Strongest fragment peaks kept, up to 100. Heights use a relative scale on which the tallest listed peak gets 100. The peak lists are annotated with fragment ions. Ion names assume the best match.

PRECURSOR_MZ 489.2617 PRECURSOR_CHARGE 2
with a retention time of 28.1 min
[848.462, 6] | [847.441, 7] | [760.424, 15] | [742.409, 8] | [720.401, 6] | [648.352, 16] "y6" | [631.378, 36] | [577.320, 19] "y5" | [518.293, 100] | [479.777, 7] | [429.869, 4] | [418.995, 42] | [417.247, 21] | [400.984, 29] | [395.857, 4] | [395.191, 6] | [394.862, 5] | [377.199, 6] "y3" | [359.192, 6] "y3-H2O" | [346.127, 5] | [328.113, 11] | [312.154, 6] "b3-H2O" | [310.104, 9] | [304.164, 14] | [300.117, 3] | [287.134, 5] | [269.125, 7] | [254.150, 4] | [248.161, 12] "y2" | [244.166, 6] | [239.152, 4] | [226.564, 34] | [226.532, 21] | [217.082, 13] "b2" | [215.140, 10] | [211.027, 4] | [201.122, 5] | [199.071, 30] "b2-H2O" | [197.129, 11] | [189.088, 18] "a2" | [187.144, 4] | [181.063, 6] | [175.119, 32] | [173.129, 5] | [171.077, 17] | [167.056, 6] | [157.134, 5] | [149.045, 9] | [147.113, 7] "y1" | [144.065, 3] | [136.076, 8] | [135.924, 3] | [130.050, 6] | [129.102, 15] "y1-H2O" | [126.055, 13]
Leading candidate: ESLASIETK
Match confidence: 99%
Also possible: n/a
Formula: C41H72N10O17; Calculated mass: 976.5077 Da; Mass error: +1.2 ppm; Explained intensity: 21%; Cleavages seen: 6 of 8; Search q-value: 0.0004; Order not shown by the fragments: E1-S2, S5-I6
Probable second peptide in the scan: ESEITLER (2+), giving 175.119 y1; 304.164 y2; 346.127 b3; 417.247 y3; 518.293 y4; 631.378 y5; 760.424 y6

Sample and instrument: Taxonomy: Fomitopsis pinicola. Digestion enzyme: trypsin. The mass spectrometer used for acquisition was Orbitrap Exploris 480.